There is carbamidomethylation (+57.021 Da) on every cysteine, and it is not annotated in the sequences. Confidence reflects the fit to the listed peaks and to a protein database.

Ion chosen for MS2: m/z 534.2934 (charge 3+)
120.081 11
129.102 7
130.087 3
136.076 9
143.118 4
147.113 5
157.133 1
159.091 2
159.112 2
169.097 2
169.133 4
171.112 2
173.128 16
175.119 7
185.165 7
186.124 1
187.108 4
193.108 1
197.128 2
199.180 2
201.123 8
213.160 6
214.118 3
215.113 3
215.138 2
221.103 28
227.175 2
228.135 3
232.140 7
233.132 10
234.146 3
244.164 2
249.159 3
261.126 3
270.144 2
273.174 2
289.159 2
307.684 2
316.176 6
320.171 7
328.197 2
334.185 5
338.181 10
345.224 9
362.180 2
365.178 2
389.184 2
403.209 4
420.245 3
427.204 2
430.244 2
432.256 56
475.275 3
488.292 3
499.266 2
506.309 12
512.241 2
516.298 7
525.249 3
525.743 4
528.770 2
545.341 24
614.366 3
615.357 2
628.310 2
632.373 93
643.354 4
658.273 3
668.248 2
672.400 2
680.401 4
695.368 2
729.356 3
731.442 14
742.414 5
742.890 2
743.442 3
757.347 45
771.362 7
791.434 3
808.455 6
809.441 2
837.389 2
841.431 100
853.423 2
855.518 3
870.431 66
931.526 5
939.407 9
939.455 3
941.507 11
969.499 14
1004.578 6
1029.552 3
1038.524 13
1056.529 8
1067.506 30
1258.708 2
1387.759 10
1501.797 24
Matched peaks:
143.12: internal LG-CO
159.11: internal VS-CO
169.10: internal VS-H2O
171.11: internal LG
173.13: internal SL-CO
175.12: y1
185.17: internal LV-CO
186.12: a2
187.11: internal VS
201.12: internal SL
213.16: internal LV
214.12: b2
215.11: y2-NH3
232.14: y2
273.17: y5 2+
307.68: y6-H2O 2+
328.20: y3-NH3
345.22: y3
420.25: y11 3+
427.20: b7-NH3 2+
432.26: y4
499.27: b4
528.77: b9 2+
545.34: y5
614.37: y6-H2O
628.31: b5
632.37: y6
729.36: a6
731.44: y7
742.89: y13-NH3 2+
757.35: b6
870.43: b7
941.51: a8
969.50: b8
1038.52: b9-H2O
1056.53: b9
1258.71: y11
1387.76: y12
1501.80: y13
Putative IDs: {"VNEREELVSLSLGR": "almost certain, 99%"}
Mods: none
Formula: C67H117N21O24
Calculated mass: 1599.8580 Da
Mass error: +0.2 ppm
Precursor neutral mass: 1599.858 Da

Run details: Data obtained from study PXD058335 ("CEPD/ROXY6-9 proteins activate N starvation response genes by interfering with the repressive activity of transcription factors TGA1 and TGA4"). The sample was sourced from Arabidopsis thaliana. Proximity labeling (TurboID) was used to identify proteins near the glutaredoxin-like protein ROXY9/CEPD in Arabidopsis roots, to understand how CEPDs activate nitrogen starvation response genes through TGA1/TGA4 transcription factors. Roots from UBQ10:HA2-TurboID-ROXY9 lines (cepd quadruple mutant background) and a UBQ10:HA2-TurboID control line, grown under full-nutrition or full-to-low nitrogen transfer regimes, were biotin-labeled in 4 independent experiments. The sample: strain: Col-0; material: root; treatment: biotin 150 µM, 1 h; extract: streptavidin pull-down of biotinylated proteins. Enzymatic digestion was performed using trypsin. The instrument in this experiment was Q Exactive HF. Fragments with a clear isotope pattern were recalculated as singly charged ions.